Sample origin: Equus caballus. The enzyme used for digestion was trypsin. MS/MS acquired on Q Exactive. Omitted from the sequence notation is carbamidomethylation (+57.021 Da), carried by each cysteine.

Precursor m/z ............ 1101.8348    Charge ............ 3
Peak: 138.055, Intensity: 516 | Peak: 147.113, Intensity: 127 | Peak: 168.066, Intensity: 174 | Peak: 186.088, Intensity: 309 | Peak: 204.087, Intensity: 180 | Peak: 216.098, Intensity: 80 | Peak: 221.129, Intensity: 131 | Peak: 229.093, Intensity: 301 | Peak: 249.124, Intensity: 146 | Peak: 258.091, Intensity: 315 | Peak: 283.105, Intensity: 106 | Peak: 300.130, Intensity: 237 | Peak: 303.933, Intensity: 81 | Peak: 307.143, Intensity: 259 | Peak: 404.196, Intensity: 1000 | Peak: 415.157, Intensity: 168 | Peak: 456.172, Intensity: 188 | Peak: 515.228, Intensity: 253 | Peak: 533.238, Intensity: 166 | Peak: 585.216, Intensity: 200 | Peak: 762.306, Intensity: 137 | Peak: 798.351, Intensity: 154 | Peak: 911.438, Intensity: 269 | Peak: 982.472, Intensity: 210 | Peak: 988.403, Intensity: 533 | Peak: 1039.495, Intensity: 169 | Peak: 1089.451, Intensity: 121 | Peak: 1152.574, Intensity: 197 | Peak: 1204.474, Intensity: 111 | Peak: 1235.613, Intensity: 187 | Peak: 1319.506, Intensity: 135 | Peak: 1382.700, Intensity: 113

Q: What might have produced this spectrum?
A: NNADVFHLAGLTFLTNANADDTPENDEPCK (confidence 0.99)

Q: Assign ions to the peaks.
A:
y1: 147.113
y2: 307.143
y3: 404.196
y4: 533.238
y6: 762.306
y8: 988.403
y9: 1089.451
y10: 1204.474
y11: 1319.506
b2: 229.093
b3: 300.130
b4: 415.157
b7: 798.351
b8: 911.438
b9: 982.472
b10: 1039.495
b11: 1152.574
y4-H2O: 515.228
b3-NH3: 283.105
b12-H2O: 1235.613
int. NA: 186.088
int. TN: 216.098
int. TF-CO: 221.129
int. TF: 249.124
int. PC: 258.091
int. PEND: 456.172
int. PENDE: 585.216

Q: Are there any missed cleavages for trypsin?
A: Count: 0.